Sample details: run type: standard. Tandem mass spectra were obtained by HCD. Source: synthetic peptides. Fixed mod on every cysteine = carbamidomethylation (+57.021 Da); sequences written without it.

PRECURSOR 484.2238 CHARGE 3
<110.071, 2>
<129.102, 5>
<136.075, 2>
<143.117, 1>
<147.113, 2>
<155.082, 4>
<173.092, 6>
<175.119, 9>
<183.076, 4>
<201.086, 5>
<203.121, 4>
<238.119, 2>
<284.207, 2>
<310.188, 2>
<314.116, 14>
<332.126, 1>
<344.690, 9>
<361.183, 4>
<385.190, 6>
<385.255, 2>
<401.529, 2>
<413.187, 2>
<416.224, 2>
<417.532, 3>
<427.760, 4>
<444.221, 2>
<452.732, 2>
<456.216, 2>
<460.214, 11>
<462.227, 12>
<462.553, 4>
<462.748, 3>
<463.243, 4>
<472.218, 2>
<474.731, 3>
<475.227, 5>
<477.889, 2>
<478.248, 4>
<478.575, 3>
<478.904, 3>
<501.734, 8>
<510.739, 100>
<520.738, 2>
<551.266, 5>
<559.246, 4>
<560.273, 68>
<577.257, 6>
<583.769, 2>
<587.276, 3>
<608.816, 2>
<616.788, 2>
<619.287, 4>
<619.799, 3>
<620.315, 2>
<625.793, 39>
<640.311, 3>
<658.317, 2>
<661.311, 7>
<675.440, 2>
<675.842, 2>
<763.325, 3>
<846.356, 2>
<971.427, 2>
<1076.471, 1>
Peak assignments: a2+ 173.092; y1+ 175.119; b2-H2O+ 183.076; b2+ 201.086; b3-H2O+ 314.116; b3+ 332.126; y3+ 361.183; b4-H2O+ 413.187; y11+++ 417.532; y4-H2O+ 444.221; y8++ 460.214; y4+ 462.227; y9-H2O++ 501.734; y9++ 510.739; y10-H2O++ 551.266; y5-H2O+ 559.246; y10++ 560.273; y5+ 577.257; y11-H2O++ 616.788; y11++ 625.793; y12++ 661.311; y7+ 763.325; b9-H2O+ 971.427
Candidate sequences:
  EAMVTRGEDTADR (prob. 99%)
PTMs: none
Formula: C56H95N19O24S
Theoretical neutral mass: 1449.6518 Da
Precursor mass error: -1.5 ppm
Matched intensity: 74%